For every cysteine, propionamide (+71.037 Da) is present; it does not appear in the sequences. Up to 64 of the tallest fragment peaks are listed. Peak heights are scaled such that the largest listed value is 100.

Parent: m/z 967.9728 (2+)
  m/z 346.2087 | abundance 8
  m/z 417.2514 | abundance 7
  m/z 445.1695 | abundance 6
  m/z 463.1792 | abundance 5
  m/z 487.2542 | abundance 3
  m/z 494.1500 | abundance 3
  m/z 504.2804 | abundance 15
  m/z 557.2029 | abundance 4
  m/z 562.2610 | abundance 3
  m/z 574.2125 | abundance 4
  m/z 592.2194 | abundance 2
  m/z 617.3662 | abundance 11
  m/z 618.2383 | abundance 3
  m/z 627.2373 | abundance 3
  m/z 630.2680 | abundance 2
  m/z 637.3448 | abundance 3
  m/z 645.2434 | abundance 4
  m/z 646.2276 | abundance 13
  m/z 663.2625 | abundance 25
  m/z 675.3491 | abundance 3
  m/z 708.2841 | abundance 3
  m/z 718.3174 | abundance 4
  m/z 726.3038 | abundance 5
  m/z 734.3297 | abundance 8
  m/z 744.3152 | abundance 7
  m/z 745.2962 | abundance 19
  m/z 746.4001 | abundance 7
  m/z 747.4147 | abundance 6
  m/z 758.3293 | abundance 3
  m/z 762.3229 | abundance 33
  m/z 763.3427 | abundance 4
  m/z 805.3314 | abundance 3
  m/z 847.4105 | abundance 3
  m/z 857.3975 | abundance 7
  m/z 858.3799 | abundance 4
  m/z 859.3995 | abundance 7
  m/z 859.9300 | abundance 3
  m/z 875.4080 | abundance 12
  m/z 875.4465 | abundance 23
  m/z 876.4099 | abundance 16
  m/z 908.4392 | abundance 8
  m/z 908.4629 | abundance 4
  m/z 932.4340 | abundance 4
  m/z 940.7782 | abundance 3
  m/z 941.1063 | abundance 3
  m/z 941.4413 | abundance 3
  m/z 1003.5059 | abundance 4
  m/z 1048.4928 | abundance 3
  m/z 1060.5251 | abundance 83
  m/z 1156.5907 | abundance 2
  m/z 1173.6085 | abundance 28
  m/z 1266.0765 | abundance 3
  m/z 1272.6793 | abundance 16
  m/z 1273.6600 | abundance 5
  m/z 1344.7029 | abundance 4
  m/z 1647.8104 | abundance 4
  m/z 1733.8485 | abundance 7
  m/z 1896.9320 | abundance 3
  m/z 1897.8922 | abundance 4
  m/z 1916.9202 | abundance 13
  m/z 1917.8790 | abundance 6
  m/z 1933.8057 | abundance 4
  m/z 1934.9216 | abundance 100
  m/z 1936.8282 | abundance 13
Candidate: SNSSSEAVLGQEELSAQAK, very high
Modified residues: none
Elemental formula: C78H131N23O34
Intensity explained: 75%
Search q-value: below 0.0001
Protein match: Rab11 family-interacting protein 5 (RAB11FIP5, Q9BXF6)
Position in protein: 393-411
Neutral mass: 1933.931 Da
Order not fixed by the main ion series: S1-N2, Q17-K19
What each peak is: 346.21 (y3), 417.25 (y4), 504.28 (y5), 617.37 (y6), 746.40 (y7), 875.45 (y8), 1003.51 (y9), 1060.53 (y10), 1173.61 (y11), 1272.68 (y12), 1733.85 (y17), 463.18 (b5), 592.22 (b6), 663.26 (b7), 762.32 (b8), 875.41 (b9), 932.43 (b10), 487.25 (y5-NH3), 1156.59 (y11-NH3), 445.17 (b5-H2O), 574.21 (b6-H2O), 645.24 (b7-H2O), 646.23 (b7-NH3), 744.32 (b8-H2O), 745.30 (b8-NH3), 857.40 (b9-H2O), 858.38 (b9-NH3), 734.33 (a8), 847.41 (a9), 1934.92 (prec)

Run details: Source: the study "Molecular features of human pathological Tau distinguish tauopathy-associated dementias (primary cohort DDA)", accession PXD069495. The sample material stems from Homo sapiens. Sample conditions: material: cerebral cortex; clinical group: chronic traumatic encephalopathy; extract: sarkosyl-insoluble fraction. The digesting enzyme was trypsin. MS used: timsTOF Pro.